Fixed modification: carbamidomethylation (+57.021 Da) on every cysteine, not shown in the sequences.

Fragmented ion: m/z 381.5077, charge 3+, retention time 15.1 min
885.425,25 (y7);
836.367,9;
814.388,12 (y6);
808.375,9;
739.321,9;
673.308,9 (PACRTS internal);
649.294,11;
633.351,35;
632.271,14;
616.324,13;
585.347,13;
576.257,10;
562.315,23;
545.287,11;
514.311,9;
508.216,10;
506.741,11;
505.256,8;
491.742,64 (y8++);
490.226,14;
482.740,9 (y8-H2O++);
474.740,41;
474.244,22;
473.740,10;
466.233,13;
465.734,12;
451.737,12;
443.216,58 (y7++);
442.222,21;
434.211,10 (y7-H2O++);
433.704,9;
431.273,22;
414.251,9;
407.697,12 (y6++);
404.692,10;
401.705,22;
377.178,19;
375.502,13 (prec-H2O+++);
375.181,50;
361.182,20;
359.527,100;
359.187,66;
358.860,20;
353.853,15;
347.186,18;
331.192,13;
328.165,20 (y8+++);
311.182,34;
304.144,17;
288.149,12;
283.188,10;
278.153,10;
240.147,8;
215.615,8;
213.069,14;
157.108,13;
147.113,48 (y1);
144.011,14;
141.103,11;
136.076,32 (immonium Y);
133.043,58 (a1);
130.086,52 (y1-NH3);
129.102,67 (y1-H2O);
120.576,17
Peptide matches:
- CPACRTSYK (0.98)
Modified residues: only the fixed ones
Chemical formula: C46H75N15O15S2
Theoretical neutral mass: 1141.5008 Da
Error: +0.4 ppm
Share of listed intensity explained: 35%
Measured neutral mass: 1141.501 Da

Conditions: Peptides were produced with trypsin as the protease. Mass spectrometer: Orbitrap Exploris 480. Fragmentation method: HCD.